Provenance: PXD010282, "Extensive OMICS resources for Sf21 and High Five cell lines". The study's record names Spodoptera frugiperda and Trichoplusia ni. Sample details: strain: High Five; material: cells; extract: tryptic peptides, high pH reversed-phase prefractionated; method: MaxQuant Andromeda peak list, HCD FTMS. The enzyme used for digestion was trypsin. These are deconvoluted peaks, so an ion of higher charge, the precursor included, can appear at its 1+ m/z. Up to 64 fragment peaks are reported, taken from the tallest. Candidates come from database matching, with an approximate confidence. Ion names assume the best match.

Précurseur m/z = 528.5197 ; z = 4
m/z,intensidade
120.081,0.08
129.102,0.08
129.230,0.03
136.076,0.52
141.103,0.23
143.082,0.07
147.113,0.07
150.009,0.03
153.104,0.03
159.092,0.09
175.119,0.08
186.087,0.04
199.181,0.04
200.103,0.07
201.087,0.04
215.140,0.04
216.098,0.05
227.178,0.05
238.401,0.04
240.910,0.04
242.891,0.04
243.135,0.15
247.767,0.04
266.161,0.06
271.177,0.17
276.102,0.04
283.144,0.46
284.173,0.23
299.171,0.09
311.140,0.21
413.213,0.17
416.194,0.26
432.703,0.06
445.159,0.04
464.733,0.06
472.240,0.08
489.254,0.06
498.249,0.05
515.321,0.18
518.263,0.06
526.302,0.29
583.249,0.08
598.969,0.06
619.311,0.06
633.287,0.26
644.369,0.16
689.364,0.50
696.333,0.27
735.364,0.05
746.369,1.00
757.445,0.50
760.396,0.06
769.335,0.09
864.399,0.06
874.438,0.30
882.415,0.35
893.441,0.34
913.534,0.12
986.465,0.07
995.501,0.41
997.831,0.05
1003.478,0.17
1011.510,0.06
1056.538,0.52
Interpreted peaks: y1 +K (147.11), y2 +H (284.17), y3 +E (413.21), y4 +L (526.30), y5 +Y (689.36), y6 +A (760.40), y7 +N (874.44), y8 +E (1003.48), b7 (882.42), b8 +L (995.50), b8 2+ (498.25), b10 2+ +LE (619.31), y1-H2O (129.10), y2-H2O (266.16), y8-NH3 (986.47), b6-H2O (735.36), b7-H2O (864.40), b7-H2O 2+ (432.70), b8-H2O 2+ (489.25), int(QTEL) (472.24), imm. Y (136.08), imm. W (159.09)
ID: LWSHQTELLENAYLEHK
Reliability: 99%
Mods: none | Formula: C96H143N25O29 | Precursor mass error: +0.6 ppm | Explained intensity: 38% | Bonds covered: 10 of 16 | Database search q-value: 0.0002 | Source protein: Golgi apparatus protein 1 isoform X1 (LOC113501494, A0A7E5WCT9) | Order not shown by the fragments: L1-E7